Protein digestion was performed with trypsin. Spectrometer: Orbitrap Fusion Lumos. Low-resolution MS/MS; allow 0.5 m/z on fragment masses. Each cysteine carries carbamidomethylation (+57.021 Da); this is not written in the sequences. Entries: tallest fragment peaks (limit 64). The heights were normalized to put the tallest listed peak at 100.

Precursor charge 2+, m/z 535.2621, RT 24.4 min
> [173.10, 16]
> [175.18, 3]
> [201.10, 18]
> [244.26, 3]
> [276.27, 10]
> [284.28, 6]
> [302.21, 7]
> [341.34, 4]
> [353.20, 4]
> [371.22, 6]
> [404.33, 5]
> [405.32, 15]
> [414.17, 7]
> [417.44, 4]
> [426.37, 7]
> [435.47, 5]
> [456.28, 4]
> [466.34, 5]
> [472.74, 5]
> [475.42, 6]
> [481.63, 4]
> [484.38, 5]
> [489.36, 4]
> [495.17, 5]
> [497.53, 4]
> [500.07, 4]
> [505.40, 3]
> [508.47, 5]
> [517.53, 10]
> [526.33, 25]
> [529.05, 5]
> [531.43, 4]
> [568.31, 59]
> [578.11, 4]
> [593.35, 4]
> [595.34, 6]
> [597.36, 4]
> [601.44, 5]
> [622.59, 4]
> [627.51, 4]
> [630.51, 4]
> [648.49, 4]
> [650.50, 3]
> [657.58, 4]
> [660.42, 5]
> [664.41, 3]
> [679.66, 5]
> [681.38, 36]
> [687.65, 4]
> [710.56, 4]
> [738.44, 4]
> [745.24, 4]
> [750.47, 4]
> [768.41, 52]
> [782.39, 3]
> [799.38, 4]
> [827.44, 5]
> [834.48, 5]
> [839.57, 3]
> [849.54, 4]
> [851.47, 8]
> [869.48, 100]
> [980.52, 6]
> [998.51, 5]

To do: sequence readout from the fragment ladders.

Precursor record: m/z 535.2621 | charge 2+ | neutral mass 1068.510 Da.

The y-ion series, read from the C-terminus, with a start of 19.018 (water plus a proton):
y1 175.18: +156.16 = R
y2 276.27: +101.09 = T
y3 405.32: +129.05 = E
y4 568.31: +162.99 = Y
y5 681.38: +113.07 = L/I
y6 768.41: +87.03 = S
y7 869.48: +101.07 = T
y8 998.51: +129.03 = E
Going from the last y ion to the whole peptide (MH+): 71.01 = A

The b-ion series, read from the N-terminus, with a start of 1.007 (one proton):
b2 201.10: +200.09 = a gap that could be A + E, or L/I + S, or T + V
b3 302.21: +101.11 = T

The spectrum matches AETSLYETR, whose calculated mass is 1068.509 Da. The mass differences alone cannot distinguish L from I.

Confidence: firm, 99%
Assignments:
173.10: a2
175.18: y1
201.10: b2
276.27: y2
302.21: b3
371.22: b4-H2O
405.32: y3
526.33: parent-H2O²⁺
568.31: y4
664.41: y5-NH3
681.38: y5
750.47: y6-H2O
768.41: y6
851.47: y7-H2O
869.48: y7
980.52: y8-H2O
998.51: y8